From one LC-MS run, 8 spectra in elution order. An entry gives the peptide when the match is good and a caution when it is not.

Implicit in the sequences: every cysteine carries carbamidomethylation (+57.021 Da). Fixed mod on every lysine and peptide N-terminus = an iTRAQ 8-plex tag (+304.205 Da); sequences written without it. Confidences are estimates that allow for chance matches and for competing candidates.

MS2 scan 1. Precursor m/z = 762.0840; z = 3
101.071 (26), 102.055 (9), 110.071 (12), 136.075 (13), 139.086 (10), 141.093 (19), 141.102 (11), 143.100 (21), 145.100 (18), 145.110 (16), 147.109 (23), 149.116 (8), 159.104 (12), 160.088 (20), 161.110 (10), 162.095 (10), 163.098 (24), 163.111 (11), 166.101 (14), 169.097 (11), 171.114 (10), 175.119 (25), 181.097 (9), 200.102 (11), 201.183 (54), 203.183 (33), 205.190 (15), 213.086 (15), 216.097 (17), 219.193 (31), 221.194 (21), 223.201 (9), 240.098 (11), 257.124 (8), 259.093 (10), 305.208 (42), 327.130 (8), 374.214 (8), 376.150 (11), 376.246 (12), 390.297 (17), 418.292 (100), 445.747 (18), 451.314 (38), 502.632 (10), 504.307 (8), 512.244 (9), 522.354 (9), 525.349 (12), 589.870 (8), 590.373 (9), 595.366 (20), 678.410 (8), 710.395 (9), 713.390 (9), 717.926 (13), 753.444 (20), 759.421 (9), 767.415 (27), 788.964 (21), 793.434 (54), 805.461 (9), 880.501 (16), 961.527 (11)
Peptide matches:
#1 IPYDPASQQVLGDGSK with an M+1 precursor | fairly high, 90%
Modified residues: only the fixed ones | Share of listed intensity explained: 36% | Cleavages seen: 9 of 15 | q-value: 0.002 | Species: Microcystis aeruginosa
Assignments:
y1 +K 451.314
y3 +GS 595.366
y4 +D 710.395
y5 +G 767.415
y6 +L 880.501
b1 +I 418.292
b3 +PY 678.410
b4 +D 793.434
b6 +PA 961.527
a1 390.297
int(PYD) 376.150
int(PASQQ) 512.244
imm Q 101.071
imm Y 136.075
tag ion 305.208

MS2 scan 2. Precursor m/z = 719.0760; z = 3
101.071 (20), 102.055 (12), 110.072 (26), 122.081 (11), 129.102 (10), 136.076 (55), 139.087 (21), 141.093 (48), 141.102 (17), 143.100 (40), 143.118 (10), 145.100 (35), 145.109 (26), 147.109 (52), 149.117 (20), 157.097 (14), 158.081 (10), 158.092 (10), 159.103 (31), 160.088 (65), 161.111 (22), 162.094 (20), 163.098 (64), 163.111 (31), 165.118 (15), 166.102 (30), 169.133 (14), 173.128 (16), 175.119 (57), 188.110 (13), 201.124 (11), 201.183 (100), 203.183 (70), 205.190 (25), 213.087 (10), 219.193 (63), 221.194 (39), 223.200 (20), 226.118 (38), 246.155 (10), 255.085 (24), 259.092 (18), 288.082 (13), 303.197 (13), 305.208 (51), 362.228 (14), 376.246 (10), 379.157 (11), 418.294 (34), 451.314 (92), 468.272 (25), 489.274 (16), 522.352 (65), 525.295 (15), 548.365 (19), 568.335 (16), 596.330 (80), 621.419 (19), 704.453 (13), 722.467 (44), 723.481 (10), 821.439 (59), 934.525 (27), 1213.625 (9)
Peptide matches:
#1 YGAPQIVN[+0.9840]DGITVAK | medium, 80%
#2 YGAPQIVNDGITVAK with an M+1 precursor | very low, 5%
Species: Microcystis aeruginosa
Assignments under the best match:
y1 +K 451.314
y2 +A 522.352
y3 +V 621.419
y4 +T 722.467
b1 +Y 468.272
b2 +G 525.295
b3 +A 596.330
b5 +PQ 821.439
b6 +I 934.525
y4-H2O 704.453
a3 568.335
int(GAP) 226.118
int(N[+0.9840]DG) 288.082
imm Q 101.071
imm Y 136.076
tag ion 305.208

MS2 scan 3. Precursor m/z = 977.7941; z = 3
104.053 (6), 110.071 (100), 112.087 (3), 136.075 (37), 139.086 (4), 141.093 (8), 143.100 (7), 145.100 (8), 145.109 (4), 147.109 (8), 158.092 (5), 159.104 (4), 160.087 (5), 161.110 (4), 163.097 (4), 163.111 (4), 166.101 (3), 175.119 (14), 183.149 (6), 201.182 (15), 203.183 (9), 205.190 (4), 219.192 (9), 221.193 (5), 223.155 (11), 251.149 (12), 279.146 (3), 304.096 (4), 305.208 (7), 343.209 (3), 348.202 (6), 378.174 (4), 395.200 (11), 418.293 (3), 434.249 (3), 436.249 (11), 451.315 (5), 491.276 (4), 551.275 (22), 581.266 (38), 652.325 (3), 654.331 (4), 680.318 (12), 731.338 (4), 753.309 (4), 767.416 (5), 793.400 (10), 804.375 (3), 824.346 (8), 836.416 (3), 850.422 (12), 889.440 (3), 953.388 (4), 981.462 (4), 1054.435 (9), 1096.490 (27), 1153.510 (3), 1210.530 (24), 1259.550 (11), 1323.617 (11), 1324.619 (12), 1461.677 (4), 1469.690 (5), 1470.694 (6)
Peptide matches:
#1 MDELGMDYPLHLGVTEAGDGEYGR with an M+2 precursor | high, 99%
Modified residues: only the fixed ones | Share of listed intensity explained: 74% | Cleavages seen: 19 of 23 | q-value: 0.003 | Species: Microcystis aeruginosa
Assignments:
y1 +R 175.119
y3 +YG 395.200
y5 +GE 581.266
y7 +GD 753.309
y8 +A 824.346
y9 +E 953.388
y10 +T 1054.435
y11 +V 1153.510
y12 +G 1210.530
y13 +L 1323.617
b1 +M 436.249
b2 +D 551.275
b3 +E 680.318
b4 +L 793.400
b5 +G 850.422
b6 +M 981.462
b7 +D 1096.490
b8 +Y 1259.550
b10 +PL 1469.690
y1-NH3 158.092
y3-NH3 378.174
a3 652.325
int(LH-CO) 223.155
int(LH) 251.149
int(GMD) 304.096
int(PLH) 348.202
imm M 104.053
imm H 110.071
imm R-NH3 112.087
imm Y 136.075
tag ion 305.208
y13 M+1 1324.619
b10 M+1 1470.694

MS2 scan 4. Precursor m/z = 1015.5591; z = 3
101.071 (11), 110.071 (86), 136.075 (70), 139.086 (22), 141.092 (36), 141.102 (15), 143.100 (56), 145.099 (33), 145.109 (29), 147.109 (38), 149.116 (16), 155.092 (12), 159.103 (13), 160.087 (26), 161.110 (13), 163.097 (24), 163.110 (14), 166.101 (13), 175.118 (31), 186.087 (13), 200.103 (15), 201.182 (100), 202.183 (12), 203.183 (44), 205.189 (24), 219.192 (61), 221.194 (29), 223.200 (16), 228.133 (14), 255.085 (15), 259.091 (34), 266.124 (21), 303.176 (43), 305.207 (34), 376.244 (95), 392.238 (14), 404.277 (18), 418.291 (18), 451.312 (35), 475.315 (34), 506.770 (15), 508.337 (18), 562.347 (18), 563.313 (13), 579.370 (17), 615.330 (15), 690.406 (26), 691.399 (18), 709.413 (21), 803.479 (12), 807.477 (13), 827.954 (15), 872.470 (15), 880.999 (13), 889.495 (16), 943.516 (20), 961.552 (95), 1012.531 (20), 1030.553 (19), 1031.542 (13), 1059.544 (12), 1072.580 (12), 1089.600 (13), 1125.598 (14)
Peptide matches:
#1 AVSFYASLVNINAYHQPGVEAGK with an M+1 precursor | fairly high, 95%
Modified residues: only the fixed ones | Share of listed intensity explained: 41% | Cleavages seen: 13 of 22 | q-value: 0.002 | Species: Microcystis aeruginosa
Assignments:
y1 +K 451.312
y2 +G 508.337
y3 +A 579.370
y5 +VE 807.477
y7 +PG 961.552
y8 +Q 1089.600
b1 +A 376.244
b2 +V 475.315
b3 +S 562.347
b4 +F 709.413
b5 +Y 872.470
b6 +A 943.516
b7 +S 1030.553
y4-H2O 690.406
y8-NH3 1072.580
b4-H2O 691.399
b7-H2O 1012.531
b8-H2O 1125.598
imm Q 101.071
imm H 110.071
imm Y 136.075
tag ion 305.207

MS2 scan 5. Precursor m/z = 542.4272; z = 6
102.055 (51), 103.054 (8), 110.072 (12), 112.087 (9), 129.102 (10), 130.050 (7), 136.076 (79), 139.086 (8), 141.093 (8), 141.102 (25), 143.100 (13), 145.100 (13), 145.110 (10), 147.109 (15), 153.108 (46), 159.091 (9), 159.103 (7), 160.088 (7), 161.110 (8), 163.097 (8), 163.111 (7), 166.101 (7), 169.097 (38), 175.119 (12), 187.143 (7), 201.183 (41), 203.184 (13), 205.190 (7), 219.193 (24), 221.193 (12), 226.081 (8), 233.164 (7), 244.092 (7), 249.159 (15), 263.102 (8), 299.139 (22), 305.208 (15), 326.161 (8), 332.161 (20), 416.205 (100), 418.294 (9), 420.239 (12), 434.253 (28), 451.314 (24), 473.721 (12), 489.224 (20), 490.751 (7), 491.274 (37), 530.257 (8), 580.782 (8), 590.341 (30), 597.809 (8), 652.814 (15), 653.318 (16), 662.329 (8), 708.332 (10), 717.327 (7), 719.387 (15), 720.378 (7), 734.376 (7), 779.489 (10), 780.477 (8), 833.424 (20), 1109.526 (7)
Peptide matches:
#1 EGVENFEPAYLFDEGSTIDWRPCGR with an M+1 precursor | high, 99%
Modified residues: only the fixed ones | Share of listed intensity explained: 50% | Cleavages seen: 14 of 24 | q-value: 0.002 | Species: Microcystis aeruginosa
Assignments:
y1 +R 175.119
y4 +PCG 489.224
y6 2+ +WR 416.205
y7 2+ +D 473.721
y8 2+ +I 530.257
y9 2+ +T 580.782
y11 2+ +GS 652.814
y12 2+ +E 717.327
b1 +E 434.253
b2 +G 491.274
b3 +V 590.341
b4 +E 719.387
b5 +N 833.424
b7 +FE 1109.526
y12-H2O 2+ 708.332
int(PAY) 332.161
imm E 102.055
imm R-NH3 112.087
imm Y 136.076
imm W 159.091
tag ion 305.208
y11 2+ M+1 653.318

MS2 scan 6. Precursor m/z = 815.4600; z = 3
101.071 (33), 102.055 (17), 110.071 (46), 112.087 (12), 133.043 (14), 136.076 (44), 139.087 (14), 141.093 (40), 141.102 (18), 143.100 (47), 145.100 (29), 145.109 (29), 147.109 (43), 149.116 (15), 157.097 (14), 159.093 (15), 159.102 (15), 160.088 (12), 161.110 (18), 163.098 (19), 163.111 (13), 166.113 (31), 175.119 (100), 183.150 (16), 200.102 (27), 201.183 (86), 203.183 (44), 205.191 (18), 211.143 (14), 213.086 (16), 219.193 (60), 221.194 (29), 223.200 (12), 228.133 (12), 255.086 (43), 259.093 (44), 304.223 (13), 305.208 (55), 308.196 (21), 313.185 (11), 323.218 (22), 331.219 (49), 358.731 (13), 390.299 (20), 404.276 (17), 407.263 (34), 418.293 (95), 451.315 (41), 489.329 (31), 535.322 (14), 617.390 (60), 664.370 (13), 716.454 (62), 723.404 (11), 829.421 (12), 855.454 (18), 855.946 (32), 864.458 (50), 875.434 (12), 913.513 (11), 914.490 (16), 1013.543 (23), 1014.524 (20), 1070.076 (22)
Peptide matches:
#1 IAQVPPLVQEAFIASEDRR with an M+1 precursor | medium, 80%
Assignments:
y1 +R 175.119
y2 +R 331.219
y2 2+ 166.113
y15 2+ 864.458
y18 2+ +AQV 1013.543
b1 +I 418.293
b2 +A 489.329
b3 +Q 617.390
b4 +V 716.454
y7-NH3 829.421
y15-H2O 2+ 855.454
y15-NH3 2+ 855.946
a1 390.299
int(PPL) 308.196
int(VPPL) 407.263
int(PPLVQ) 535.322
int(PPLVQE) 664.370
imm Q 101.071
imm E 102.055
imm R-NH3 112.087

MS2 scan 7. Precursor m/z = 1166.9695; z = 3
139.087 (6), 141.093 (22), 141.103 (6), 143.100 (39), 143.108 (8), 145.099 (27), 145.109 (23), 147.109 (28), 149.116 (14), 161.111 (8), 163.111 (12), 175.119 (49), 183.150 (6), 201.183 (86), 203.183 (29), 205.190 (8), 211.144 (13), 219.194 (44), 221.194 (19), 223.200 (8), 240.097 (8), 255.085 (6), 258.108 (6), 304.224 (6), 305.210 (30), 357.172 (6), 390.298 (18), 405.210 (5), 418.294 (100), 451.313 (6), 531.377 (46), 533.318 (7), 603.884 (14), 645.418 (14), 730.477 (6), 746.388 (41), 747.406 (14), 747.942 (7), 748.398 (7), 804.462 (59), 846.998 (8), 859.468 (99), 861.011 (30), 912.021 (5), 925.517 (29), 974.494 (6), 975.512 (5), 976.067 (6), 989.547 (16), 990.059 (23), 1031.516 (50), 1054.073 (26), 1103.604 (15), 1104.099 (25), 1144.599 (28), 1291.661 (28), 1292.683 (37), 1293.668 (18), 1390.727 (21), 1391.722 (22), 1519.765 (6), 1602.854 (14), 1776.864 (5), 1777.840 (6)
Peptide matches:
#1 LINKETGENIEQEVFIGDLPLMTER with an M+2 precursor | high, 99%
Modified residues: only the fixed ones | Share of listed intensity explained: 59% | Cleavages seen: 17 of 24 | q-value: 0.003 | Species: Microcystis aeruginosa
Assignments:
y1 +R 175.119
y3 +TE 405.210
y6 +PLM 746.388
y7 +L 859.468
y8 +D 974.494
y9 +G 1031.516
y10 +I 1144.599
y11 +F 1291.661
y12 +V 1390.727
y13 +E 1519.765
y15 +EQ 1776.864
b1 +L 418.294
b2 +I 531.377
b3 +N 645.418
b5 2+ +KE 603.884
b9 2+ 804.462
b10 2+ +I 861.011
b11 2+ +E 925.517
b12 2+ +Q 989.547
b13 2+ +E 1054.073
b14 2+ +V 1103.604
a1 390.298
int(LP-CO) 183.150
int(LP) 211.144
int(EQ-H2O) 240.097
int(EQ) 258.108
int(ENI) 357.172
tag ion 305.210
b14 2+ M+1 1104.099
y12 M+1 1391.722

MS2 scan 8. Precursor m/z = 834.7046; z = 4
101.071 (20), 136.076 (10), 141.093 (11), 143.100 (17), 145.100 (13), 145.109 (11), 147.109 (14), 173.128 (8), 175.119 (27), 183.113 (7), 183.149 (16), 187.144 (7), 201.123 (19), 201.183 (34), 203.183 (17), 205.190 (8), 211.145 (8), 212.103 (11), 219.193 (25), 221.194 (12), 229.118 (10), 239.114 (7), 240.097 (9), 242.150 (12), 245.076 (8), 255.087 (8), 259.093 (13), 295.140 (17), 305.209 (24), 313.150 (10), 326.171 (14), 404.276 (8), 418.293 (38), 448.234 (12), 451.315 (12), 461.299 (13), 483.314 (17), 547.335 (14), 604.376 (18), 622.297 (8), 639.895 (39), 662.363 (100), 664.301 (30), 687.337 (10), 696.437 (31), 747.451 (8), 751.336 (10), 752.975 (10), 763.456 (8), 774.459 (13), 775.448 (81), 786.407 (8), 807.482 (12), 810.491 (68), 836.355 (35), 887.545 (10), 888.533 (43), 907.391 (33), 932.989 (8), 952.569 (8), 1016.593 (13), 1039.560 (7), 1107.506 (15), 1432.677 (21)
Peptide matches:
#1 LEDIIQQN[+0.9840]LVKPIDSLAGDSELCR | medium, 65%
#2 LEDIIQQ[+0.9840]NLVKPIDSLAGDSELCR | very low, 10%
#3 LEDIIQQNLVKPIDSLAGDSELCR with an M+1 precursor | very low, 10%
Species: Microcystis aeruginosa
Assignments under the best match:
y1 +R 175.119
y3 +LC 448.234
y5 +SE 664.301
y7 +GD 836.355
y8 +A 907.391
y10 +SL 1107.506
y13 +PID 1432.677
y14 2+ +K 932.989
b1 +L 418.293
b2 +E 547.335
b3 +D 662.363
b4 +I 775.448
b5 +I 888.533
b6 +Q 1016.593
b11 2+ 952.569
a4 747.451
int(SL-CO) 173.128
int(SL-H2O) 183.113
int(PI-CO) 183.149
int(SL) 201.123
int(PI) 211.145
int(DI) 229.118
int(IQ) 242.150
int(ED) 245.076
int(PID) 326.171
imm Q 101.071

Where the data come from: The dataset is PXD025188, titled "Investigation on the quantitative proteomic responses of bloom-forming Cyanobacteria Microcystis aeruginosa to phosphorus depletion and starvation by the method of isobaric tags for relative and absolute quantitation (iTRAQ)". Taxon: Microcystis aeruginosa. Digestion was done with trypsin. Acquisition details: instrument Q Exactive HF, fragmentation HCD.